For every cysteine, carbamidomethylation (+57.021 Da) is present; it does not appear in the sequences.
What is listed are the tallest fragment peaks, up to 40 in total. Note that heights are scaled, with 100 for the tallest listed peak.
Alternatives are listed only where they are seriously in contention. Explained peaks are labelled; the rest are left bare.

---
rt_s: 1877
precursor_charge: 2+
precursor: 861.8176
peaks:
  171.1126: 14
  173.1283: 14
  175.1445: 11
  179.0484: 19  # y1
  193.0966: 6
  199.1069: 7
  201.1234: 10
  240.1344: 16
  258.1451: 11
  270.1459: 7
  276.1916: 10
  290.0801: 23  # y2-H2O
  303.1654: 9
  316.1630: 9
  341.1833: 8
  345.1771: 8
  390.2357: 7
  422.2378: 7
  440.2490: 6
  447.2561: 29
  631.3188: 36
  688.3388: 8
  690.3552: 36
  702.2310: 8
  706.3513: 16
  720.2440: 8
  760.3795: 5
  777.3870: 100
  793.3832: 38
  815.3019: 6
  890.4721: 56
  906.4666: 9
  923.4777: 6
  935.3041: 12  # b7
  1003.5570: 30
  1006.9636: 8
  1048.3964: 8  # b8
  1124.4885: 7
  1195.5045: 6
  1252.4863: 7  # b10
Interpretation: CQFHSDCIFGYEC
ID confidence: fair, 80%
Runners-up: none in contention
Measured neutral mass: 1721.621 Da

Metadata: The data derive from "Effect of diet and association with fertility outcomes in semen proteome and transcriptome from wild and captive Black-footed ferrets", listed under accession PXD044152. The material is from Mustela nigripes. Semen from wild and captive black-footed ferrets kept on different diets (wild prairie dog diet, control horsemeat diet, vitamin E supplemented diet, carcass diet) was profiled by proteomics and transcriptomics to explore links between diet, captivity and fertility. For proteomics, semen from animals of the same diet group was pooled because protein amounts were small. Recorded for this sample: material: semen (pooled by diet group); method: C18 nanoLC 60 min, Orbitrap Exploris 480, data-dependent acquisition. Proteins were cut into peptides with trypsin.